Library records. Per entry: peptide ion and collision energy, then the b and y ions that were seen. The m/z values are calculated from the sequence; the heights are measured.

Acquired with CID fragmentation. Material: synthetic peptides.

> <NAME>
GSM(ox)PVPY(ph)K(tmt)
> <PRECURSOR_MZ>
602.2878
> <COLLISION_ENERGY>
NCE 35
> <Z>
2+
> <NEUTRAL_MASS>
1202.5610
       mz INTENSITY       ion
-----------------------------
   292.10         5        b3
   376.28         8        y1
   389.15         1        b4
   456.74        27    y5(2+)
   488.22        52        b5
   530.26        11    y6(2+)
   573.78         2    y7(2+)
   585.27         9        b6
   619.31         1        y2
   716.36       100        y3
   815.43         1        y4
   828.30         2        b7
   912.48        23        y5
//

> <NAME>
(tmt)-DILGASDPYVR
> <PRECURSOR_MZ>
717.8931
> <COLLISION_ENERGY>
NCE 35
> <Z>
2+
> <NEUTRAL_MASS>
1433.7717
       mz INTENSITY       ion
-----------------------------
   345.20         4        b1
   458.28         4        b2
   534.30       100        y4
   571.37         5        b3
   628.39         2        b4
   699.42         3        b5
   786.46         2        b6
   864.42         3        y8
   901.48        93        b7
   977.51         3        y9
  1090.59         2       y10
  1260.67         1       b10
//

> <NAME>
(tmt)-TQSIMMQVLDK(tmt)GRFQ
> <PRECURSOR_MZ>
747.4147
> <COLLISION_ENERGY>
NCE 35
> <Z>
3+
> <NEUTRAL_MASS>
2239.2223
       mz INTENSITY       ion
-----------------------------
   294.14         2        y2
   331.22         5        b1
   432.77       100    y5(2+)
   450.25         1        y3
   459.28         6        b2
   490.28         6    y6(2+)
   507.27         7        y4
   546.31        13        b3
   596.36         6    y8(2+)
   659.39        24        b4
   660.39        27    y9(2+)
   725.91        16   y10(2+)
   790.43        32        b5
   791.43        20   y11(2+)
   847.97         9   y12(2+)
   864.53        18        y5
   867.49        20   b11(2+)
   891.48        14   y13(2+)
   896.00         8   b12(2+)
   921.47        12        b6
   955.51        20   y14(2+)
   974.05         3   b13(2+)
   979.55        14        y6
  1047.58        12   b14(2+)
  1049.53        15        b7
  1092.64        11        y7
  1148.60         9        b8
  1191.70         5        y8
  1261.68         4        b9
  1319.76         2        y9
  1376.71        34       b10
  1450.80         1       y10
  1581.84         2       y11
//

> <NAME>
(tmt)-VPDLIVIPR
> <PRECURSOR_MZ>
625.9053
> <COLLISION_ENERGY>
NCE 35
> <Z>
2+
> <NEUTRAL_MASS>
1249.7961
       mz INTENSITY       ion
-----------------------------
   272.17         5        y2
   329.24        55        b1
   385.26         3        y3
   426.29         2        b2
   461.79         2    y8(2+)
   484.32         3        y4
   541.32        57        b3
   597.41         3        y5
   654.40         7        b4
   710.49        74        y6
   767.49         9        b5
   825.52         1        y7
   866.55        13        b6
   922.57       100        y8
   979.64        12        b7
  1076.69         1        b8
//

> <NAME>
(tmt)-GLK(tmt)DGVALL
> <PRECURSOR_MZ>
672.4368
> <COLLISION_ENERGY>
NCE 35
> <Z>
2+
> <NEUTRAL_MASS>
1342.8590
       mz INTENSITY       ion
-----------------------------
   436.78       100    b4(2+)
   465.29         4    b5(2+)
   514.83        10    b6(2+)
   550.35        23    b7(2+)
   606.89        37    b8(2+)
   757.53         2        b3
   872.56         4        b4
   944.60         1        y7
//

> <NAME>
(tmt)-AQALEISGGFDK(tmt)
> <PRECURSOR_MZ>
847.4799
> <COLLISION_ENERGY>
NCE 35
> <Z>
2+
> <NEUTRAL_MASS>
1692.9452
       mz INTENSITY       ion
-----------------------------
   301.21        13        b1
   376.28        86        y1
   429.27        33        b2
   491.30        10        y2
   500.30        39        b3
   613.39        40        b4
   638.37         7        y3
   695.39        15        y4
   742.43       100        b5
   752.41        38        y5
   839.45        24        y6
   855.51        42        b6
   942.55        26        b7
   952.53        53        y7
   999.57         7        b8
  1056.59         8        b9
  1081.57        38        y8
  1194.66        26        y9
  1203.66         9       b10
  1265.69        21       y10
  1318.68        65       b11
  1393.75        10       y11
//

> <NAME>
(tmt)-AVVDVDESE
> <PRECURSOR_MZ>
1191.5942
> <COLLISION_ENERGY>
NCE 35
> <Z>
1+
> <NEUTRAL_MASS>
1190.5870
       mz INTENSITY       ion
-----------------------------
   400.28        15        b2
   499.34        18        b3
   614.37       100        b4
   713.44        25        b5
   792.33         2        y7
   828.47        96        b6
   891.39         5        y8
   957.51        53        b7
  1044.54        52        b8
//

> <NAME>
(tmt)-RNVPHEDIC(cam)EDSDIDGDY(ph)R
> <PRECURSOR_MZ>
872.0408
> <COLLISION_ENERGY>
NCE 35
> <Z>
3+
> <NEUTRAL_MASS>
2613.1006
       mz INTENSITY       ion
-----------------------------
   300.19         1    b3(2+)
   386.27         2        b1
   409.66         1    y6(2+)
   417.25         6    b5(2+)
   418.15        50        y2
   481.77        12    b6(2+)
   500.31         6        b2
   510.69         3    y8(2+)
   533.18         3        y3
   539.29        52    b7(2+)
   590.20        33        y4
   595.83         7    b8(2+)
   599.38        12        b3
   632.72         3   y10(2+)
   675.84        10    b9(2+)
   696.44         3        b4
   705.22         8        y5
   712.74         2   y11(2+)
   740.36        18   b10(2+)
   769.28         4   y12(2+)
   797.88        75   b11(2+)
   818.31        49        y6
   826.79         7   y13(2+)
   833.49        38        b5
   841.39        16   b12(2+)
   891.31         4   y14(2+)
   898.91        54   b13(2+)
   933.33         5        y7
   955.45         7   b14(2+)
   959.84         3   y15(2+)
   962.54         4        b6
  1008.37        11   y16(2+)
  1012.96        94   b15(2+)
  1020.37        20        y8
  1041.47         2   b16(2+)
  1077.56        10        b7
  1098.99       100   b17(2+)
  1114.93         2   y18(2+)
  1135.39         9        y9
  1190.65         3        b8
  1220.50         2   b18(2+)
  1264.44         2       y10
  1350.68         1        b9
  1424.47         2       y11
  1537.55        10       y12
  1652.58         2       y13
//